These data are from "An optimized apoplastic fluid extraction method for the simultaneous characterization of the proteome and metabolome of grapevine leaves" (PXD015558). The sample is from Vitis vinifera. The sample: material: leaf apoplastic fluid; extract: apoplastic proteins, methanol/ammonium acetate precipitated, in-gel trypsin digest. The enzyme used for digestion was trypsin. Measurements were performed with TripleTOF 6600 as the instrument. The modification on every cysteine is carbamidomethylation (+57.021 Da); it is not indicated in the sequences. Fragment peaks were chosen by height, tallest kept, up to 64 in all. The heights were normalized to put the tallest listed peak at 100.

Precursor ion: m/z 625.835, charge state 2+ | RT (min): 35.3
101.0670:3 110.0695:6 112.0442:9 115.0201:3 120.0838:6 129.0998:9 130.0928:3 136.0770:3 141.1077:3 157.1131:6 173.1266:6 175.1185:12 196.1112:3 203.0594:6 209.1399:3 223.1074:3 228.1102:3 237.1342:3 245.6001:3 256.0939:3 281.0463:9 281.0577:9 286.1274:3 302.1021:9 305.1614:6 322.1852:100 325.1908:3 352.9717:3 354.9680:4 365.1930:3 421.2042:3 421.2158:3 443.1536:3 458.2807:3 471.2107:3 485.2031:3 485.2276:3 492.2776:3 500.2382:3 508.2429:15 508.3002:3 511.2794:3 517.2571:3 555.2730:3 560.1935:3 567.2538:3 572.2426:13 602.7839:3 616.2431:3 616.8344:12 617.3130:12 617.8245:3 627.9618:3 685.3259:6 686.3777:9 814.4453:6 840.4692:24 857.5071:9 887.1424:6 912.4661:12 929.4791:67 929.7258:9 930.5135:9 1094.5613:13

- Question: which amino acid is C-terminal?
  It is arginine (R).

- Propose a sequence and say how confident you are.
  {"RPATFLQDFR": "99%"}

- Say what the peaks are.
  175.1185 is y1, 237.1342 is b2-NH3, 305.1614 is y2-NH3, 322.1852 is y2, 325.1908 is b3, 616.8344 is precursor-H2O^2+, 617.3130 is precursor-NH3^2+, 617.8245 is precursor-NH3^2+ isotope, 686.3777 is b6, 814.4453 is b7, 912.4661 is b8-NH3, 929.4791 is b8, 1094.5613 is y9

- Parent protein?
  Xyloglucan endotransglucosylase/hydrolase (XTH7_0, A0A438C3Q5), residues 25 to 34.